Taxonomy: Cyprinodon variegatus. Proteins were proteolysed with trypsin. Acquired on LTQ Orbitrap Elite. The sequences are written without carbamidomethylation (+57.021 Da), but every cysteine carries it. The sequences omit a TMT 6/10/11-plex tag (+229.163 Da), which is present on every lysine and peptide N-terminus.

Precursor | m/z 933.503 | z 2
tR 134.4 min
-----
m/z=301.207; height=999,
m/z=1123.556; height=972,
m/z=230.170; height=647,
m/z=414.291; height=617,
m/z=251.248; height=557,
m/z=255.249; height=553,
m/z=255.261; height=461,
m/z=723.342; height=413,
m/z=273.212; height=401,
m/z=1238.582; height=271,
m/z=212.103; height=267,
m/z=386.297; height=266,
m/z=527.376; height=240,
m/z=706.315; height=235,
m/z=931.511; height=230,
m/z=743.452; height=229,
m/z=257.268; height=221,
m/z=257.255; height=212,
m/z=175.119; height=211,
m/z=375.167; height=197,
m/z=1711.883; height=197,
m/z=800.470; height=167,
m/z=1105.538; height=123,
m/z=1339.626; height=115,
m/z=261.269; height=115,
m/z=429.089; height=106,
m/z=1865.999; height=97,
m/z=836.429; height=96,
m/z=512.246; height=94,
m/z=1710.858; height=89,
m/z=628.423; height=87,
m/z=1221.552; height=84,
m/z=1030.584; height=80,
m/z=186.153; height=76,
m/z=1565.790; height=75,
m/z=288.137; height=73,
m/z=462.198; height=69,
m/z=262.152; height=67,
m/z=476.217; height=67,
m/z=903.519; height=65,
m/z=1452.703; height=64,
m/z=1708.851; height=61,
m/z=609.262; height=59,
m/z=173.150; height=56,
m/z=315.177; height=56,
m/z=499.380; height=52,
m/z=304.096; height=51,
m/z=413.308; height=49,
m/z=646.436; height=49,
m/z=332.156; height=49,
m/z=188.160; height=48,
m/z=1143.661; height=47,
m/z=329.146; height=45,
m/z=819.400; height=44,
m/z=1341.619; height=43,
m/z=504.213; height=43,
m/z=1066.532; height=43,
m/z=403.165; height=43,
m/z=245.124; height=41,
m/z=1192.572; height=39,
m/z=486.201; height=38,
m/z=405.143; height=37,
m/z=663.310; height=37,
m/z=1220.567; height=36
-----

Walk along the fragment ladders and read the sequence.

The precursor m/z of 933.503 at charge 2+ translates to a neutral mass of 1864.991 Da.

The y ions, taken from the C-terminus, build up from water plus a proton (19.018):
y1 175.119: +156.101 = R
y2 262.152: +87.033 = S
y4 512.246: +250.094 = a gap that may be S + Y (this step gives no order)
y6 723.342: +211.096 = a gap that may be N + P (this step gives no order)
y7 836.429: +113.087 = L/I
y9 1066.532: +230.103 = a gap that may be E + T, or M + V (this step gives no order)
y10 1123.556: +57.024 = G
y11 1238.582: +115.026 = tentatively D
y12 1339.626: +101.044 = T
y13 1452.703: +113.077 = L/I
y14 1565.790: +113.087 = L/I
Going from the last y ion to the whole peptide (MH+): 300.21 = A with the terminal +229.16

Take a proton (1.007) as the start and read the b series from the N-terminus:
b1 301.207: +300.200 = A with the terminal +229.16
b2 414.291: +113.084 = L/I
b3 527.376: +113.085 = L/I
b4 628.423: +101.047 = T
b5 743.452: +115.029 = tentatively D
b6 800.470: +57.018 = G
b7 931.511: +131.041 = M
b8 1030.584: +99.073 = V
b9 1143.661: +113.077 = L/I

Reading, N- to C-terminus: ALLT[115.029 Da]GMVL[211.096 Da][250.094 Da]SR (unresolved stretches are given as masses). Any L could be I.

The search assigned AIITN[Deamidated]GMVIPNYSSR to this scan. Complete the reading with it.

- N[Deamidated]: calculated 115.027, observed 115.029
- PN: calculated 211.096, observed 211.096
- YS: calculated 250.095, observed 250.094
The whole peptide comes to 1864.992 Da, against 1864.991 measured.

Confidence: 0.99
Fragment assignments:
175.12  y1+
262.15  y2+
512.25  y4+
723.34  y6+
836.43  y7+
1066.53  y9+
1123.56  y10+
1238.58  y11+
1339.63  y12+
1452.70  y13+
1565.79  y14+
301.21  b1+
414.29  b2+
527.38  b3+
628.42  b4+
743.45  b5+
800.47  b6+
931.51  b7+
1030.58  b8+
1143.66  b9+
245.12  y2-NH3+
332.16  y3-NH3+
609.26  y5-NH3+
706.32  y6-NH3+
819.40  y7-NH3+
1105.54  y10-H2O+
1220.57  y11-H2O+
1221.55  y11-NH3+
273.21  a1+
386.30  a2+
499.38  a3+
903.52  a7+
1866.00  p+
212.10  int. PN
288.14  int. GMV
304.10  int. N[Deamidated]GM
375.17  int. PNY
403.17  int. N[Deamidated]GMV
405.14  int. TN[Deamidated]GM
462.20  int. PNYS
230.17  intact tag